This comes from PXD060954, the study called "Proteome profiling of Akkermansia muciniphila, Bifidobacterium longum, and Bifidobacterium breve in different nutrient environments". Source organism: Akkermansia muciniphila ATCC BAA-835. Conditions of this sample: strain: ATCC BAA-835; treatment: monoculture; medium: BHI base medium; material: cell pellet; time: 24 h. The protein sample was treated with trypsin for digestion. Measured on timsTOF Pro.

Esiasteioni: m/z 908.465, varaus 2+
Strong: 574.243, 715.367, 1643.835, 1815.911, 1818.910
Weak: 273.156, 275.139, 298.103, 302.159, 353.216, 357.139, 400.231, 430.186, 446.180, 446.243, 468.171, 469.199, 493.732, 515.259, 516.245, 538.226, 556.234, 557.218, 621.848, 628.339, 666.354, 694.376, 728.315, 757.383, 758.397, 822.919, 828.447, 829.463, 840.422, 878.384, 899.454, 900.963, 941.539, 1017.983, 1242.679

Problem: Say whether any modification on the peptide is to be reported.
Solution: No reportable modification.

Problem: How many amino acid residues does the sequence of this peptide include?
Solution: A total of 18 residues.

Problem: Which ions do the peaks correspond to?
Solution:
ion	m/z
y4	400.231
y5 +D	515.259
y6 +L	628.339
y7 +S	715.367
y8 +I	828.447
y9 +I	941.539
y12 +PGF	1242.679
y12^2+	621.848
y15^2+ +EGS	758.397
y16 +Q	1643.835
b4	430.186
b6 +GS	574.243
b8 +PG	728.315
b5-H2O	469.199
b6-H2O	556.234
b6-NH3	557.218
a3	273.156
precursor-H2O^2+	899.454
precursor	1815.911

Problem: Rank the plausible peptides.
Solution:
- TAQEGSPGFIISLDGPAR (confidence 99%)

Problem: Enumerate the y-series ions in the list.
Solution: y4, y5, y6, y7, y8, y9, y12, y15 and y16.

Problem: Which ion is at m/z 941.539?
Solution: The peak at m/z 941.539 is assigned to y9, which represents the last 9 residues (IISLDGPAR), charge 1+.

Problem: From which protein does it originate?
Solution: Alpha-galactosidase (Amuc_0855, B2UQF3), residues 193 to 210.

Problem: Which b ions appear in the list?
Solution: b4, b6 and b8.